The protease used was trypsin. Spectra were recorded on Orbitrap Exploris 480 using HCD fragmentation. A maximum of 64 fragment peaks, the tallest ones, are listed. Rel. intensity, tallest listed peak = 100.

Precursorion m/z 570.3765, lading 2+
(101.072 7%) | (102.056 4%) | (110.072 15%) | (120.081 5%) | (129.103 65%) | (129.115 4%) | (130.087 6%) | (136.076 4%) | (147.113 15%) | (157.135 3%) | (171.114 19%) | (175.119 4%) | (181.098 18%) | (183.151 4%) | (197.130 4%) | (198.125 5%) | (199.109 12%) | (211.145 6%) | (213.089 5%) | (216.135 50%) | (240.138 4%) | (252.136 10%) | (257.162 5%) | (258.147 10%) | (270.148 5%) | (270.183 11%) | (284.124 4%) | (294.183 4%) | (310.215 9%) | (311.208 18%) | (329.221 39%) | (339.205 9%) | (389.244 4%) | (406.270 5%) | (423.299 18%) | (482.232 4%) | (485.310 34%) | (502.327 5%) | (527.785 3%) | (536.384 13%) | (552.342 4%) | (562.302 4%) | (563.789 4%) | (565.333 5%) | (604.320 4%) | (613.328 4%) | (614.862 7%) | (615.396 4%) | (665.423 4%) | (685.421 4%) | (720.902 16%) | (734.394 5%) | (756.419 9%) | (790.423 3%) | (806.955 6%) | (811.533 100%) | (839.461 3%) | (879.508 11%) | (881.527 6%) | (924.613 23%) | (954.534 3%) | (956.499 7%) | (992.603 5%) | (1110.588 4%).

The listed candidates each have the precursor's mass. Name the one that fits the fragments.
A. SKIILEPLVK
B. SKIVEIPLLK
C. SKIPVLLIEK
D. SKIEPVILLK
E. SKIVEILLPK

Option C.

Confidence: secure, 99%
Fragment assignments: 147.11 [y1], 389.24 [y3], 502.33 [y4], 811.53 [y7], 406.27 [y7^2+], 924.61 [y8], 216.14 [b2], 329.22 [b3], 129.10 [y1-18], 130.09 [y1-17], 258.15 [y2-18], 198.13 [b2-18], 199.11 [b2-17], 311.21 [b3-18], 183.15 [internal IP-28], 197.13 [internal PV], 211.15 [internal IP], 310.22 [internal IPV], 423.30 [internal IPVL], 536.38 [internal PVLLI], 665.42 [internal PVLLIE], 102.06 [Imm-E]